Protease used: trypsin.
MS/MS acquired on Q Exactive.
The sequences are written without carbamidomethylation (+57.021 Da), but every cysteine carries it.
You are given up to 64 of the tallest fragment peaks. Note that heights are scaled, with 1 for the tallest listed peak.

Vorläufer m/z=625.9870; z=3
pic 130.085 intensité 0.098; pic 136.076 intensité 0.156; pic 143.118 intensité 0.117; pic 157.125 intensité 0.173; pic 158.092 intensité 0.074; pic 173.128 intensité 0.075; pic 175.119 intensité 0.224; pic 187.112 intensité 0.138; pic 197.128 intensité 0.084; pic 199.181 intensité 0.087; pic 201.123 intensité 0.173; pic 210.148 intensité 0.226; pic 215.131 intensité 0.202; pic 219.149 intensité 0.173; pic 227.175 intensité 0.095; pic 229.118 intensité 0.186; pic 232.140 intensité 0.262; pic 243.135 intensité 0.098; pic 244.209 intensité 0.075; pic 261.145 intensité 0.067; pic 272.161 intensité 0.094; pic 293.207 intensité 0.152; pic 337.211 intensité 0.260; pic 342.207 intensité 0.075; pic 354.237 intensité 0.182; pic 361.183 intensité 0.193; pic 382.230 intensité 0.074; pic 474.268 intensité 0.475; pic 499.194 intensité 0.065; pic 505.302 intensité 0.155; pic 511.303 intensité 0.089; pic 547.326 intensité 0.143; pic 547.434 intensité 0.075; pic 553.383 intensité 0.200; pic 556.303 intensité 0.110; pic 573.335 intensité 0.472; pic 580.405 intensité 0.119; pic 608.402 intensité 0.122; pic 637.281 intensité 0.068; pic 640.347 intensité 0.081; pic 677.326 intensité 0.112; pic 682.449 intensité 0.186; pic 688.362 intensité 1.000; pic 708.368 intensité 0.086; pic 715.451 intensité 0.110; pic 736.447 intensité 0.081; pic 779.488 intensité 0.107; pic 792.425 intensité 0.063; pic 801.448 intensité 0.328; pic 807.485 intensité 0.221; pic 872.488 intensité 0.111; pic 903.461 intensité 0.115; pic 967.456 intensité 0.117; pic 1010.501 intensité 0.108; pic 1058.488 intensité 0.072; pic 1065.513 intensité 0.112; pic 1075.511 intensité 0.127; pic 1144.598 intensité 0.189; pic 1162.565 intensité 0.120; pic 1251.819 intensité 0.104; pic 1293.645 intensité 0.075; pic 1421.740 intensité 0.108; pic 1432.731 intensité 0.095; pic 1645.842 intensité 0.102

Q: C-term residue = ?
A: It is arginine (R).

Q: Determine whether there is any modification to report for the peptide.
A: Yes, specifically oxidation on M4.

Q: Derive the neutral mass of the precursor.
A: 1874.939 Da, obtained as 3 × (m/z − 1.00728).

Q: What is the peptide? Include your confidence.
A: LDLM(ox)DKGTNALDVLEGR, firm, 99%

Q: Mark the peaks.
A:
  688.362 y6+
  474.268 y4+
  573.335 y5+
  801.448 y7+
  232.140 y2+
  175.119 y1+
  361.183 y3+
  1144.598 y11+
  229.118 b2+
  201.123 a2+
  1075.511 b10+
  872.488 y8+
  243.135 internal LE
  158.092 y1-NH3+
  1058.488 b10-NH3+